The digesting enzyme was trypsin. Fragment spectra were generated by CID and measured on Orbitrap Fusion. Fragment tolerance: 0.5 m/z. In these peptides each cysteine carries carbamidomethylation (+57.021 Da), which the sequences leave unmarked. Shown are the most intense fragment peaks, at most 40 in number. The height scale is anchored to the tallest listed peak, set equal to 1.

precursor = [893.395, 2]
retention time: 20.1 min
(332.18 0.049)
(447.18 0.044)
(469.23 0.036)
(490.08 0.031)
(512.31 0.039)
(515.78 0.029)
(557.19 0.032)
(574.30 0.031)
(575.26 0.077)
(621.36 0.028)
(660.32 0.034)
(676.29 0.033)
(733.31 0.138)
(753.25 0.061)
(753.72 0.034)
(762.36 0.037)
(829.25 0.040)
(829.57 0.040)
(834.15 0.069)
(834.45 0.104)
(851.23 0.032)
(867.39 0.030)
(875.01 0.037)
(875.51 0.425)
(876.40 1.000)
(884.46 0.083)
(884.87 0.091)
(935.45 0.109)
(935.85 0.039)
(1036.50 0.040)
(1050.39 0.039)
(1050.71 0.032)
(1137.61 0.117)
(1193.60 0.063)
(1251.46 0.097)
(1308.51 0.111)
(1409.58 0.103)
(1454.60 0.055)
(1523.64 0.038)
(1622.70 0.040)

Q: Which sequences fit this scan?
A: VYNTGNSDTTGTQDGQK
Match confidence: 99%

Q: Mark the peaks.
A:
332.18: y(3)
447.18: y(4)
575.26: y(5)
676.29: y(6)
733.31: y(7)
834.45: y(8)
935.45: y(9)
1050.39: y(10)
1137.61: y(11)
1251.46: y(12)
1308.51: y(13)
1409.58: y(14)
1523.64: y(15)
762.36: y(15)^2
851.23: b(8)
1454.60: b(14)
557.19: y(5)-H2O
1036.50: b(10)-NH3
1193.60: b(12)-H2O
1622.70: b(16)-NH3
621.36: a(6)
884.46: parent-H2O^2

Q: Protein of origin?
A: lactoylglutathione lyase (AB1Y20_004699, A0AB34IZJ3), residues 147 to 163.

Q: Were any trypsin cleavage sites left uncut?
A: None present.

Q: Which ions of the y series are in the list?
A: y3, y4, y5, y6, y7, y8, y9, y10, y11, y12, y13, y14 and y15.